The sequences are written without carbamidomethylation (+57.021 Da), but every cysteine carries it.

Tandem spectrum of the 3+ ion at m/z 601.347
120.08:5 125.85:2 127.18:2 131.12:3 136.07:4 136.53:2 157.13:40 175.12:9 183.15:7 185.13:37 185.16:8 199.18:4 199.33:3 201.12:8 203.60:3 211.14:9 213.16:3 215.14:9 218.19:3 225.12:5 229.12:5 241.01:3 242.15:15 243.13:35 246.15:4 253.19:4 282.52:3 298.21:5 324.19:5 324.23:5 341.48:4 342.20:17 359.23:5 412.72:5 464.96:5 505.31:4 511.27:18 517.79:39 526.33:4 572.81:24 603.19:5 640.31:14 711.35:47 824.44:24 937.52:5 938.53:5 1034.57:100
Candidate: ALIEVLQPLIAEHQAR via the M+1 peak
Estimated confidence: fairly high
Elemental formula: C81H137N23O23
Intensity explained: 89%
Bond coverage: 11 of 15
Protein match: Tryptophan--tRNA ligase, cytoplasmic (WARS1, P23381)
Neutral mass: 1801.019 Da (M+1 peak)
Fragment matches: 175.12 -> y1; 246.15 -> y2; 511.27 -> y4; 640.31 -> y5; 711.35 -> y6; 824.44 -> y7; 412.72 -> y7(2+); 937.52 -> y8; 1034.57 -> y9; 517.79 -> y9(2+); 185.13 -> b2; 298.21 -> b3; 526.33 -> b5; 572.81 -> y10-18(2+); 157.13 -> a2; 183.15 -> int. PL-28; 185.16 -> int. VL-28; 201.12 -> int. EV-28; 211.14 -> int. PL; 213.16 -> int. VL; 215.14 -> int. IE-28; 225.12 -> int. IE-18; 229.12 -> int. EV; 242.15 -> int. LQ; 243.13 -> int. IE; 324.19 -> int. IEV-18; 324.23 -> int. PLI; 342.20 -> int. IEV; 938.53 -> y8+i

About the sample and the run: Origin (species): Homo sapiens. Enzyme: trypsin. The spectra were recorded with HCD fragmentation.